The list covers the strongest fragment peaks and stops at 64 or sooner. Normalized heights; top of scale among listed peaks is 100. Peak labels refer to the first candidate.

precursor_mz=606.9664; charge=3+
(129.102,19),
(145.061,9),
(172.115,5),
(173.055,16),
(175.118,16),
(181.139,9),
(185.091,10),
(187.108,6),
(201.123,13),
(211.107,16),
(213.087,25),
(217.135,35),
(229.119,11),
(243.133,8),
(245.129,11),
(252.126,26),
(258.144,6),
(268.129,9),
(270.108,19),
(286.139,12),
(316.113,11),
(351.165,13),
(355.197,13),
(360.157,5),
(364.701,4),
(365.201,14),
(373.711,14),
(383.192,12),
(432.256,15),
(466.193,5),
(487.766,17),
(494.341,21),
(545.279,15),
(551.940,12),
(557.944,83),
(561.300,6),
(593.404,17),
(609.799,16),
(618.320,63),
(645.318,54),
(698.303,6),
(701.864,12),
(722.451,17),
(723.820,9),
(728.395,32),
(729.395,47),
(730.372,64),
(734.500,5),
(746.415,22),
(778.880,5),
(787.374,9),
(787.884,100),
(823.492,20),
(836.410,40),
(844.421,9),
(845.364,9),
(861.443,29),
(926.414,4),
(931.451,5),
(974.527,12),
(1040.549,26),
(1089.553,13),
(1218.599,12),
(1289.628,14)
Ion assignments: {"787.884": "y15^2+", "557.944": "y16^3+", "730.372": "y14^2+", "618.320": "y6", "645.318": "y12^2+", "729.395": "y7-NH3", "836.410": "y16^2+", "217.135": "a2", "728.395": "y7-H2O", "861.443": "y8", "213.087": "internal PD", "746.415": "y7", "270.108": "internal PDG", "487.766": "y9^2+", "609.799": "y11^2+", "175.118": "y1", "173.055": "internal DG", "432.256": "y4", "545.279": "y10^2+", "1289.628": "y12", "373.711": "y7^2+", "365.201": "y7-NH3^2+", "1089.553": "y10", "201.123": "internal DI-CO", "383.192": "internal PDGL", "1218.599": "y11", "974.527": "y9", "701.864": "y13^2+", "286.139": "internal DGL", "245.129": "b2", "316.113": "internal AED", "229.119": "internal DI", "185.091": "internal PD-CO", "844.421": "y8-NH3", "145.061": "internal DG-CO", "787.374": "b15^2+", "845.364": "b8", "258.144": "internal VSA", "561.300": "y5", "187.108": "internal VS", "778.880": "y15-H2O^2+", "360.157": "b3", "364.701": "y7-H2O^2+"}
Best match: FPDGLAEDIDKGEVSAR
Posterior probability: 99%
PTMs: none; Precursor error: -1.2 ppm; Species: Homo sapiens; Measured neutral mass: 1817.877 Da

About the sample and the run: Species sampled: Homo sapiens. Conditions of this sample: strain: HCA2-hTert; material: primary fibroblasts; genotype: wild type; treatment: heavy SILAC labeling (13C6 Arg, 13C6 Lys); time: 4 days of labeling; medium: SILAC MEM with 15% dialyzed FBS; setting: confluent quiescent culture; fraction: 2. Method used for fragmentation: HCD.